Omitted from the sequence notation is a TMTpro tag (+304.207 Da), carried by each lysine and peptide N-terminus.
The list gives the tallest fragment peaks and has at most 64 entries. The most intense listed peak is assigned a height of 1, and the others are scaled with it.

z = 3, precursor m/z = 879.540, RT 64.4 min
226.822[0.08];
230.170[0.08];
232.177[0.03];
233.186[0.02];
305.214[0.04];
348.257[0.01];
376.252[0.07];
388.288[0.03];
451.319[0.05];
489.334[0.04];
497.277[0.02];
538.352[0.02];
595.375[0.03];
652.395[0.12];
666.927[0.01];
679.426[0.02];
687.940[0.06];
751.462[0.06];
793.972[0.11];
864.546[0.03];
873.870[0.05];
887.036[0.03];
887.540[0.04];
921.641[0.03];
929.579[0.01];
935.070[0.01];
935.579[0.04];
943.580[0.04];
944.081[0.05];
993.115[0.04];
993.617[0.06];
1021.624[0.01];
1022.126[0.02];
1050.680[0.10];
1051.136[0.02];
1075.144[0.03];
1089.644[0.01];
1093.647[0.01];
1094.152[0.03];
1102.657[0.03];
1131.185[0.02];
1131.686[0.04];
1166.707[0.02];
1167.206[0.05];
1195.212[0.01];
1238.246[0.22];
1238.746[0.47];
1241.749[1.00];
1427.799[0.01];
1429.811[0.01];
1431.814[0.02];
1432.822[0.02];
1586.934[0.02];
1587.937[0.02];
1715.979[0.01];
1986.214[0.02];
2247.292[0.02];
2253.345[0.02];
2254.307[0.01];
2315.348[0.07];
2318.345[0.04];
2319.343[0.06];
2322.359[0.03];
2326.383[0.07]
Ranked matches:
#1 ALKEPARPMVAIVGGSK (very high)
PTMs: only the fixed ones
Molecular formula: C100[13C]21H209N25[15N]6O30S
Calculated mass: 2635.6029 Da
Intensity explained: 34%
Bonds covered: 12 of 16
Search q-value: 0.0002
Annotation:
652.395: y(4)
793.972: y(13) 2+
1050.680: b(4)
376.252: b(1)
751.462: y(5)
687.940: b(7) 2+
993.617: b(13) 2+ M+1
944.081: b(12) 2+ M+1
873.870: precursor-NH3 3+
451.319: y(1)
305.214: whole tag
887.540: b(11) 2+ M+1
943.580: b(12) 2+
1131.686: y(16) 2+ M+1
935.579: y(7)
489.334: b(2)
993.115: b(13) 2+
595.375: y(3)
921.641: b(3)
887.036: b(11) 2+
1094.152: b(16) 2+ M+1
864.546: y(6)
1587.937: y(13) M+1
1022.126: b(14) 2+ M+1
1586.934: y(13)
679.426: b(7)-NH3 2+
1131.185: y(16) 2+
538.352: y(2)
1093.647: b(16) 2+
935.070: b(12)-NH3 2+
1021.624: b(14) 2+
348.257: a(1)
1715.979: y(14)

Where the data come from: The protease used was trypsin. For these measurements the instrument was Orbitrap Fusion Lumos.